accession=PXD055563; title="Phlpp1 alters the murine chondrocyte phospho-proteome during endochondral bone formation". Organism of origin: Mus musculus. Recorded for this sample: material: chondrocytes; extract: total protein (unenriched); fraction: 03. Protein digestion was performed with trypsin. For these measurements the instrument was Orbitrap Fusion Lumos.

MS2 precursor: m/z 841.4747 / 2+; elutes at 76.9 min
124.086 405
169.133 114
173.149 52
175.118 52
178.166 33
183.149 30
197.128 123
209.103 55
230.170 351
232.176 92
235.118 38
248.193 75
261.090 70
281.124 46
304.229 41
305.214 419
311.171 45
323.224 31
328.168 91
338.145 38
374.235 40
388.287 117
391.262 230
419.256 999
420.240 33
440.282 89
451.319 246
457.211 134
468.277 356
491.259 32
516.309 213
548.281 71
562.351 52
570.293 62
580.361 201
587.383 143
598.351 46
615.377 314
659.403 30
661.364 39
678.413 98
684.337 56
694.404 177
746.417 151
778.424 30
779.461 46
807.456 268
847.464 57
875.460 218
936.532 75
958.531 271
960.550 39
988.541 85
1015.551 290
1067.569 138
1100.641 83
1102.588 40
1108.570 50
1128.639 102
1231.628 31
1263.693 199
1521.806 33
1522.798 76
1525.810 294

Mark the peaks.
internal PV-CO = 169.133 | internal PV = 197.128 | internal ME = 261.090 | tag ion = 305.214 | internal PVM = 328.168 | a1 = 391.262 | b1 = 419.256 | y1 = 451.319 | internal PVME = 457.211 | b2 = 516.309 | y2-H2O = 562.351 | internal PVMEL = 570.293 | y2 = 580.361 | a3 = 587.383 | b3-NH3 = 598.351 | b3 = 615.377 | internal PVMELN = 684.337 | y3 = 694.404 | b4 = 746.417 | a5 = 847.464 | b5 = 875.460 | y5 = 936.532 | a6 = 960.550 | b6 = 988.541 | y6 = 1067.569 | b7 = 1102.588 | b8 = 1231.628 | y8 = 1263.693

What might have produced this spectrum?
{"[TMTpro]-NPVMELNEK[TMTpro]": "near certain"}